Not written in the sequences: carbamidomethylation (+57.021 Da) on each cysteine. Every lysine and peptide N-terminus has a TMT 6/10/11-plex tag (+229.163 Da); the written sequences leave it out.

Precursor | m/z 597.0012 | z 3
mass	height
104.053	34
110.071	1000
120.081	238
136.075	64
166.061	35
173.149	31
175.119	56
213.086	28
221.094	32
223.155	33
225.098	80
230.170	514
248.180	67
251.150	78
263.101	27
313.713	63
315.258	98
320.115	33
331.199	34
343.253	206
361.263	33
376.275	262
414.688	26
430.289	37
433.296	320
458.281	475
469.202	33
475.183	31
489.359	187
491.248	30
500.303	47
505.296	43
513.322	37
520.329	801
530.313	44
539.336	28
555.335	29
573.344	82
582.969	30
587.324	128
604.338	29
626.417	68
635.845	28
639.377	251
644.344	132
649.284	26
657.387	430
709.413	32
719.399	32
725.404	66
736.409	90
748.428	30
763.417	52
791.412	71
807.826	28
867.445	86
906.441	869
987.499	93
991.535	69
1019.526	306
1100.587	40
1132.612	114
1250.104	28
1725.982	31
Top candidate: IN[+0.9840]EGFDLLHSGK (0.99)
Modifications: deamidation on N2; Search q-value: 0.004; Residues whose order the peaks leave open: none
Marked peaks: 110.071 [H immonium], 120.081 [F immonium], 223.155 [int LH-CO], 225.098 [int HS], 230.170 [intact tag], 251.150 [int LH], 263.101 [int FD], 315.258 [a1], 343.253 [b1], 376.275 [y1], 430.289 [a2], 433.296 [y2], 458.281 [b2], 520.329 [y3], 587.324 [b3], 639.377 [y4-H2O], 644.344 [b4], 657.387 [y4], 763.417 [a5], 791.412 [b5], 906.441 [b6], 991.535 [a7], 1019.526 [b7], 1132.612 [b8]

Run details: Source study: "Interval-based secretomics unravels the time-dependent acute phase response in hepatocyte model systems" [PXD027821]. Source species: Homo sapiens. Protease for the digest: trypsin. Note that the instrument was Q Exactive.